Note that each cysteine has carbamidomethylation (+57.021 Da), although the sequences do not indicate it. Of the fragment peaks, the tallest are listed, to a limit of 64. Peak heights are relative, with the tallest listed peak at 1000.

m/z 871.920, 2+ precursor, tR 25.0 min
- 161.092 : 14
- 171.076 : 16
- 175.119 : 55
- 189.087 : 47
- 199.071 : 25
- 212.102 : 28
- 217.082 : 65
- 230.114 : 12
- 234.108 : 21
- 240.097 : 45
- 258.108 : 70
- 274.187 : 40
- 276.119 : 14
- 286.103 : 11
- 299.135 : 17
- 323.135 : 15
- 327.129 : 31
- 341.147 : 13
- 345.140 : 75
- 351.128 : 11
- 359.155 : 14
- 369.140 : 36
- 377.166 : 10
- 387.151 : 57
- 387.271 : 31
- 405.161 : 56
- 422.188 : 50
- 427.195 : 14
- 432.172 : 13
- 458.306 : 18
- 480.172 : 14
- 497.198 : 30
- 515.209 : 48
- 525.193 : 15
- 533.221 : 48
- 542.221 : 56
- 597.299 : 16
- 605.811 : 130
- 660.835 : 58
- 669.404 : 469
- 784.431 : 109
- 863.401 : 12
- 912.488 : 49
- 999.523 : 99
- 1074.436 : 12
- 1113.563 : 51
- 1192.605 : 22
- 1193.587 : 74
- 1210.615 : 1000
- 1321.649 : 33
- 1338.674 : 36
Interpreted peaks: y1 +R 175.119; y2 +V 274.187; y3 +L 387.271; y4 +A 458.306; y6 +PN 669.404; y7 +D 784.431; y8 +Q 912.488; y9 +S 999.523; y10 +N 1113.563; y11 +P 1210.615; y11++ 605.811; y12 +Q 1338.674; b2 +TS 189.087; b3 +S 276.119; b4 +E 405.161; b5 +Q 533.221; b10 1074.436; y11-H2O 1192.605; y11-NH3 1193.587; y11-NH3++ 597.299; y12-NH3 1321.649; y12-H2O++ 660.835; b2-H2O 171.076; b3-H2O 258.108; b4-H2O 387.151; b5-H2O 515.209; a2 161.092; a4 377.166; precursor-NH3++ 863.401; internal SE-H2O 199.071; internal PN 212.102; internal SE 217.082; internal PNS 299.135; internal DPN 327.129; internal QDP 341.147; internal SEQ 345.140; internal QPNS 427.195; internal SSEQ 432.172; internal PNSQD 542.221
Rank 1: TSSEQPNSQDPNALVR - confident, 99%
PTMs: none; Molecular formula: C70H115N23O29; Calculated mass: 1741.8231 Da; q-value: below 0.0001; Taxon: Sordaria macrospora

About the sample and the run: Sample organism: Sordaria macrospora. Sample conditions: strain: R19027 (wild type); genotype: wild type; genome: PRJNA391581; material: mycelium; time: 7 days; medium: BMM liquid medium; method: trypsin digestion, pH 8. Digestion of the proteins employed trypsin.